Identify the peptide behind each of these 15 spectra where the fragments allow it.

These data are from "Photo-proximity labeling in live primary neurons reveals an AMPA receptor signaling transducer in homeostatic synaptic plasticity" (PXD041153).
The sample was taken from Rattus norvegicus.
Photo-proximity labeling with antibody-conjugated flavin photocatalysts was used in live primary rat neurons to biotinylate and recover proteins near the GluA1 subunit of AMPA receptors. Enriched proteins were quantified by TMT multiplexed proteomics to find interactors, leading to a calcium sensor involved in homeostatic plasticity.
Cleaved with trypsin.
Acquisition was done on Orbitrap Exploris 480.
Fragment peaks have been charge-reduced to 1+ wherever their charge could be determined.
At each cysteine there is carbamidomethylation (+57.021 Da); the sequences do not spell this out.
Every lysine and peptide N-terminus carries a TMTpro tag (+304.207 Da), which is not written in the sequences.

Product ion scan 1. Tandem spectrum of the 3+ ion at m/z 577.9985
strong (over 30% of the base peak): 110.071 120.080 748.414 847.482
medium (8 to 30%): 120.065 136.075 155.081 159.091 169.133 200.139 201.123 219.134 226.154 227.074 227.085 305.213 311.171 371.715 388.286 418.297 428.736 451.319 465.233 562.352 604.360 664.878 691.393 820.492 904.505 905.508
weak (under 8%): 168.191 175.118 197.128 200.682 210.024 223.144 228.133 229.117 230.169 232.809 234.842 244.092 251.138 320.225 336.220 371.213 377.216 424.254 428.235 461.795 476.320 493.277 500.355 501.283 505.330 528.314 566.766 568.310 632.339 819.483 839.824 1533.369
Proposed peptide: LSGEGVGPVNISVVT (confidence 99%)
Monoisotopic mass: 1730.9739 Da
Precursor error: -0.1 ppm
Explained intensity: 42%
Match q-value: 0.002
Assignments: 120.065: y1; 201.123: y2-H2O; 219.134: y2; 244.092: internal GEG; 305.213: whole tag; 311.171: internal PVN; 418.297: b1; 424.254: internal PVNI; 505.330: b2; 562.352: b3; 691.393: b4; 748.414: b5; 819.483: a6; 847.482: b6; 904.505: b7

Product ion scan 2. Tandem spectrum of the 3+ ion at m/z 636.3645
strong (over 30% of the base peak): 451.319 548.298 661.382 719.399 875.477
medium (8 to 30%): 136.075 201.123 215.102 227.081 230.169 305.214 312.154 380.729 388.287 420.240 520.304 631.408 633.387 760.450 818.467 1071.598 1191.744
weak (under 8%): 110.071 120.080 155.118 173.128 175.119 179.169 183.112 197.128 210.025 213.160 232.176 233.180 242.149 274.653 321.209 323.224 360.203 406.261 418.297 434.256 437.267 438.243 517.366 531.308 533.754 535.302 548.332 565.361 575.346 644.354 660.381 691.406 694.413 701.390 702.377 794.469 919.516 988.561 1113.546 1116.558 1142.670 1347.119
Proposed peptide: DQIVDLTVGN[Ammonia-loss]NK (confidence 35%); else DQIVDLTVGNN[Ammonia-loss]K (confidence 35%)
Same sequence; the site is what is uncertain.
Assignments for the leading candidate: 173.128: internal TV-CO; 183.112: internal TV-H2O; 201.123: internal TV; 213.160: internal IV; 215.102: internal VD; 242.149: internal QI; 305.214: whole tag; 360.203: y4++; 420.240: b1; 451.319: y1; 520.304: a2; 548.298: b2; 548.332: y2-NH3; 565.361: y2; 633.387: a3; 644.354: b3-NH3; 661.382: b3; 701.390: y4-H2O; 702.377: y4-NH3; 719.399: y4; 760.450: b4; 818.467: y5; 875.477: b5; 919.516: y6; 988.561: b6; 1071.598: b7-H2O

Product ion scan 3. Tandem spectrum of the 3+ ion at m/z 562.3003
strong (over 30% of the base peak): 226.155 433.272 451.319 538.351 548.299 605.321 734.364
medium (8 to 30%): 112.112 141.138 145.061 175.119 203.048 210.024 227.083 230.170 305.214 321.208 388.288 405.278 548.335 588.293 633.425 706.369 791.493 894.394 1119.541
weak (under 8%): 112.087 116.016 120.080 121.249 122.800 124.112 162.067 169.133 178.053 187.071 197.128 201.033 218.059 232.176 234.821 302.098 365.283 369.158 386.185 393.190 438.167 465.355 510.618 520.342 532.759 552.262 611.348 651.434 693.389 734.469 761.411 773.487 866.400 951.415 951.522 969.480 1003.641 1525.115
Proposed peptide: QDGECGT[Dehydrated]LSK (confidence 90%)
Monoisotopic mass: 1683.8747 Da
Precursor error: +2.6 ppm
Explained intensity: 64%
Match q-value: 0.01
Assignments: 169.133: internal T[Dehydrated]L-CO; 187.071: internal GE; 197.128: internal T[Dehydrated]L; 218.059: internal CG; 302.098: internal DGE; 305.214: whole tag; 405.278: a1; 433.272: b1; 451.319: y1; 520.342: y2-H2O; 538.351: y2; 548.299: b2; 588.293: b3-NH3; 605.321: b3; 633.425: y3-H2O; 651.434: y3; 706.369: a4; 734.364: b4; 734.469: y4; 773.487: y5-H2O; 791.493: y5; 866.400: a5; 894.394: b5; 951.415: b6; 951.522: y6

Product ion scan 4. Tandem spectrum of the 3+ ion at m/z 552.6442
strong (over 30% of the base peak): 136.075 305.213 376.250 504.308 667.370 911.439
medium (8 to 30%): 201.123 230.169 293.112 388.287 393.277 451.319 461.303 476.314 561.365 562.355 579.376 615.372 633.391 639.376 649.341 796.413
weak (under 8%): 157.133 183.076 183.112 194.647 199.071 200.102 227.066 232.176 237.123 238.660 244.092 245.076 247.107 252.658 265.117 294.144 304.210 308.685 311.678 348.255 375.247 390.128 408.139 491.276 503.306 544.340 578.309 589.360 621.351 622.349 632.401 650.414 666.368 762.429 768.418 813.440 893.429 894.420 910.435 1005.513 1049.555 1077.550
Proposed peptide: AQYED[Dehydrated]IAQK (confidence 40%)
Assignments: 136.075: Imm-Y; 199.071: internal ED[Dehydrated]-CO; 200.102: internal AQ; 227.066: internal ED[Dehydrated]; 265.117: internal YE-CO; 293.112: internal YE; 305.213: whole tag; 348.255: a1; 376.250: b1; 390.128: internal YED[Dehydrated]; 451.319: y1; 476.314: a2; 504.308: b2; 561.365: y2-H2O; 562.355: y2-NH3; 579.376: y2; 632.401: y3-H2O; 633.391: y3-NH3; 639.376: a3; 650.414: y3; 667.370: b3; 768.418: a4; 796.413: b4; 893.429: b5; 1049.555: a7; 1077.550: b7

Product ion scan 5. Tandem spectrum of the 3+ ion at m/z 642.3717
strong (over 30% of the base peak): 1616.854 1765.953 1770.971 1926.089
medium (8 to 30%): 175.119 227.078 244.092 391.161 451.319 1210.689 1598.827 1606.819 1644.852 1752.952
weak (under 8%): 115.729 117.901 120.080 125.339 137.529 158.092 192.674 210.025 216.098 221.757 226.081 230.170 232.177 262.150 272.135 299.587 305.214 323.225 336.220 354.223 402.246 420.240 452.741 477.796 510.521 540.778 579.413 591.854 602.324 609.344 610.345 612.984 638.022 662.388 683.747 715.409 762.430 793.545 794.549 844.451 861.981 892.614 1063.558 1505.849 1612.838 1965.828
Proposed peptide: N[Deamidated]TKQEIAEINR (confidence 80%)
Assignments: 158.092: y1-NH3; 175.119: y1; 272.135: y2-NH3; 305.214: whole tag; 402.246: y3; 420.240: b1; 602.324: y5; 662.388: b6++; 715.409: y6; 762.430: b8++; 844.451: y7; 1210.689: b5; 1505.849: y10

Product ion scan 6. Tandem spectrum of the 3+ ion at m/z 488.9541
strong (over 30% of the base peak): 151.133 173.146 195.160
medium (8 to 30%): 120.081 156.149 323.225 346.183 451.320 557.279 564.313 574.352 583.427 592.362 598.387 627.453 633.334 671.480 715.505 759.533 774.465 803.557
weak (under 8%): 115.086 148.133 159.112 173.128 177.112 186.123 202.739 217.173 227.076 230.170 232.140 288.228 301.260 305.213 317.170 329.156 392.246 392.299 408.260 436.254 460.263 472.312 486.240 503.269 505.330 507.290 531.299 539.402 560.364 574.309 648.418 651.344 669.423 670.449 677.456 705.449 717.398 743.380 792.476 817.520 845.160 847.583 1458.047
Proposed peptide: SISISVARGGGR as its M+1 isotope (confidence 75%)
Assignments: 232.140: y2; 305.213: whole tag; 329.156: y4-NH3; 346.183: y4; 392.246: b1; 505.330: b2; 574.352: b3-H2O; 592.362: b3; 705.449: b4; 774.465: b5-H2O; 792.476: b5

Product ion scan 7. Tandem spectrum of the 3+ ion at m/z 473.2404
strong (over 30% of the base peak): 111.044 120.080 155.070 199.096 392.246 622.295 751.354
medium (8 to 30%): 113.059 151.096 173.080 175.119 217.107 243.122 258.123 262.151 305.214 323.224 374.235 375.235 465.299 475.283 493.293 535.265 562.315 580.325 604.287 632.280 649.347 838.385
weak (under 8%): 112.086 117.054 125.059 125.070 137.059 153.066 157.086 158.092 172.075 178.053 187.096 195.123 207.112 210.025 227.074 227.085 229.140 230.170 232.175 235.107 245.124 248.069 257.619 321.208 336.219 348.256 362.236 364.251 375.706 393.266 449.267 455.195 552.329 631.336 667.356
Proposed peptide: STSS[Dehydrated]FSCLSR (confidence 40%); else STSSFS[Dehydrated]CLSR (confidence 40%)
Same sequence; the site is what is uncertain.
Assignments for the leading candidate: 112.086: Imm-R-NH3; 120.080: Imm-F; 158.092: y1-NH3; 175.119: y1; 207.112: internal FS-CO; 235.107: internal FS; 245.124: y2-NH3; 248.069: internal SC; 262.151: y2; 305.214: whole tag; 364.251: a1; 375.235: y3; 392.246: b1; 465.299: a2; 475.283: b2-H2O; 493.293: b2; 535.265: y4; 552.329: a3; 562.315: b3-H2O; 580.325: b3; 604.287: y5-H2O; 622.295: y5; 631.336: b4-H2O; 649.347: b4; 751.354: y6-H2O; 838.385: y7

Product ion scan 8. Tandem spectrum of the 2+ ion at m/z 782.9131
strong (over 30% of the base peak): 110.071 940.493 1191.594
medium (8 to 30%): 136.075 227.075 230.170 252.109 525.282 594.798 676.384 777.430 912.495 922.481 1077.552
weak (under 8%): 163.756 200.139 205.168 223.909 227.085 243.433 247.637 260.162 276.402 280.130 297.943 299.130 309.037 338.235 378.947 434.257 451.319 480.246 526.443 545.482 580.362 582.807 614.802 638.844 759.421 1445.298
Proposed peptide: EIETYHNLLE (confidence 98%)
Monoisotopic mass: 1563.8105 Da
Precursor error: +0.7 ppm
Explained intensity: 73%
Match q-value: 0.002
Assignments: 110.071: Imm-H; 136.075: Imm-Y; 252.109: internal HN; 434.257: b1; 676.384: b3; 759.421: b4-H2O; 777.430: b4; 912.495: a5; 922.481: b5-H2O; 940.493: b5; 1077.552: b6; 1191.594: b7

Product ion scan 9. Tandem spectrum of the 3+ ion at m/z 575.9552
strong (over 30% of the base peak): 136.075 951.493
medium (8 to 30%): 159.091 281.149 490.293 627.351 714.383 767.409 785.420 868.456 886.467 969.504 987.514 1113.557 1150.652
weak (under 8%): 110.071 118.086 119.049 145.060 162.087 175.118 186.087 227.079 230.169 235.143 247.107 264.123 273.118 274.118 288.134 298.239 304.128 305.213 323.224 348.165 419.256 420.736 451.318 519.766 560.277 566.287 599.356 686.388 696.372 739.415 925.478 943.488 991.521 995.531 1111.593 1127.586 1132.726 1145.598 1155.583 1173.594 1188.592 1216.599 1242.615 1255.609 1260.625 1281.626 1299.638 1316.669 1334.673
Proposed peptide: NAHSATTWSGQYV (confidence 99%)
Monoisotopic mass: 1724.8443 Da
Precursor error: -0.3 ppm
Explained intensity: 72%
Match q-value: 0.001
Assignments: 110.071: Imm-H; 118.086: y1; 136.075: Imm-Y; 145.060: internal SG; 159.091: Imm-W; 186.087: internal GQ; 273.118: internal SGQ; 274.118: internal WS; 281.149: y2; 288.134: internal TW; 305.213: whole tag; 419.256: b1; 490.293: b2; 599.356: a3; 627.351: b3; 686.388: a4; 696.372: b4-H2O; 714.383: b4; 767.409: b5-H2O; 785.420: b5; 868.456: b6-H2O; 886.467: b6; 969.504: b7-H2O; 987.514: b7; 1145.598: a8; 1155.583: b8-H2O; 1173.594: b8; 1242.615: b9-H2O; 1260.625: b9; 1299.638: b10-H2O

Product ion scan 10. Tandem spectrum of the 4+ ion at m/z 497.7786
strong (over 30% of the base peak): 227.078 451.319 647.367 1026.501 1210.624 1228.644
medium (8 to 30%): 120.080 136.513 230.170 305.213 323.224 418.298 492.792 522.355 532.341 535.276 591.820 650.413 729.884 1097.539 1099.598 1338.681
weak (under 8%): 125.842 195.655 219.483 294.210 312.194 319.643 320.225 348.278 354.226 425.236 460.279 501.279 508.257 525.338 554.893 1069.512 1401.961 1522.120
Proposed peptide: LNDLEDALQQAK plus a sodium ion in place of a proton (+21.982 Da), site not determined (confidence 90%)
Assignments: 305.213: whole tag; 418.298: b1; 451.319: y1; 522.355: y2; 532.341: b2; 647.367: b3; 650.413: y3; 1026.501: b6; 1097.539: b7; 1099.598: y7; 1210.624: b8; 1228.644: y8; 1338.681: b9

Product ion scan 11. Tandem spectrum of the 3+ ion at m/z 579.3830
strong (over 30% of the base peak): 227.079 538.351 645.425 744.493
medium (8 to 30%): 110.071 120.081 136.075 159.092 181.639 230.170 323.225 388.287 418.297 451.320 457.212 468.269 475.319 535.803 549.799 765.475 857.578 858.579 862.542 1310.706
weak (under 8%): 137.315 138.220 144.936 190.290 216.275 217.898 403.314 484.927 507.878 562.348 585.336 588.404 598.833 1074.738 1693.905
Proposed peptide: IGLGVILNLSK as its M+1 isotope (confidence 99%)
Monoisotopic mass: 1734.1264 Da
Explained intensity: 51%
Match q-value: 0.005
Assignments: 418.297: b1; 451.320: y1; 475.319: b2; 538.351: y2; 588.404: b3; 645.425: b4; 744.493: b5; 765.475: y4; 857.578: b6; 858.579: b6 M+1

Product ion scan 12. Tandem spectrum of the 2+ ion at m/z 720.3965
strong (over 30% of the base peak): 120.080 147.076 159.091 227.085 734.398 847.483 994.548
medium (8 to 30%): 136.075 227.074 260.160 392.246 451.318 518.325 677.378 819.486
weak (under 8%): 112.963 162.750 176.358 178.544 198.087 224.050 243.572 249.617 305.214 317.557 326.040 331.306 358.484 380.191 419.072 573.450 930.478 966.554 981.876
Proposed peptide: SLGDGIFWIQ (confidence 99%)
Monoisotopic mass: 1438.7781 Da
Precursor error: +0.2 ppm
Explained intensity: 69%
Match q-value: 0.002
Assignments: 120.080: Imm-F; 147.076: y1; 159.091: Imm-W; 260.160: y2; 305.214: whole tag; 392.246: b1; 677.378: b4; 734.398: b5; 819.486: a6; 847.483: b6; 966.554: a7; 994.548: b7

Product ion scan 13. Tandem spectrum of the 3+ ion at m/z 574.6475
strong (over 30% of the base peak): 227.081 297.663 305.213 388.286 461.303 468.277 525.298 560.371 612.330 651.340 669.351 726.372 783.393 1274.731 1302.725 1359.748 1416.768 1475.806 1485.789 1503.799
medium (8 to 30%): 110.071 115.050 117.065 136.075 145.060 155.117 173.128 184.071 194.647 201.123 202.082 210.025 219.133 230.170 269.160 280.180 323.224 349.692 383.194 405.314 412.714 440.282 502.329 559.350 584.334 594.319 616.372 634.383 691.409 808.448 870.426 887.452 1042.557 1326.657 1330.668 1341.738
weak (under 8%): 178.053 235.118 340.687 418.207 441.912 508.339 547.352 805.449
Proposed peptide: YGSGGGSKGGSIS (confidence 99%)
Monoisotopic mass: 1720.9241 Da
Precursor error: -2.0 ppm
Explained intensity: 63%
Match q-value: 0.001
Assignments: 115.050: internal GG; 117.065: internal GS-CO; 136.075: Imm-Y; 145.060: internal GS; 184.071: internal GSG-H2O; 201.123: y2-H2O; 202.082: internal GSG; 219.133: y2; 305.213: whole tag; 440.282: a1; 468.277: b1; 525.298: b2; 547.352: internal KGG; 584.334: a3; 594.319: b3-H2O; 612.330: b3; 634.383: internal GGSK; 651.340: b4-H2O; 669.351: b4; 726.372: b5; 783.393: b6; 870.426: b7; 1274.731: a8; 1302.725: b8; 1341.738: b9-H2O; 1359.748: b9; 1416.768: b10; 1475.806: a11; 1485.789: b11-H2O; 1503.799: b11

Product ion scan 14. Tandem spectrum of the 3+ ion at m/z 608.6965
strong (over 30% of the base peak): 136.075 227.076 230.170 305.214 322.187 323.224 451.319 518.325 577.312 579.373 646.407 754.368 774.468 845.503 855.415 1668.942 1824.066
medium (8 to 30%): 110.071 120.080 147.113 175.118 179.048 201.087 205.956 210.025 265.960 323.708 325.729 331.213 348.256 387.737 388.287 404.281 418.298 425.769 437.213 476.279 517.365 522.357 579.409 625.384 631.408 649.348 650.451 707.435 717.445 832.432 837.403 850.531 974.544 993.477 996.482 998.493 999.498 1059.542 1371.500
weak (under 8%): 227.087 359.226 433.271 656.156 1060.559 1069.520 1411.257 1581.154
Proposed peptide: IDIAGRDVSRFLR as its M+2 isotope (confidence 65%)
Assignments: 120.080: Imm-F; 175.118: y1; 305.214: whole tag; 418.298: b1; 646.407: b3; 717.445: b4; 774.468: b5

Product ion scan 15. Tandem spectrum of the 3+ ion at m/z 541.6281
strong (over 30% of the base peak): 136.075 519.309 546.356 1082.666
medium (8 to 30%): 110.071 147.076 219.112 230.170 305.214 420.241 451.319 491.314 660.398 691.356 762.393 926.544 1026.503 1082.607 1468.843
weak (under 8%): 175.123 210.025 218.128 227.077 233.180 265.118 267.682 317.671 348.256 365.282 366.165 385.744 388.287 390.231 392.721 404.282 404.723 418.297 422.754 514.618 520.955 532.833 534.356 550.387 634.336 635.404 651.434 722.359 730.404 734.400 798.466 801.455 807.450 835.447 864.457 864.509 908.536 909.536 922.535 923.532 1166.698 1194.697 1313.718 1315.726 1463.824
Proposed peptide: DVDGAYMNK as its M+2 isotope (confidence 98%)
Monoisotopic mass: 1619.8474 Da
Explained intensity: 35%
Assignments: 136.075: Imm-Y; 305.214: whole tag; 420.241: b1; 451.319: y1; 491.314: a2; 519.309: b2; 634.336: b3; 691.356: b4; 734.400: a5; 762.393: b5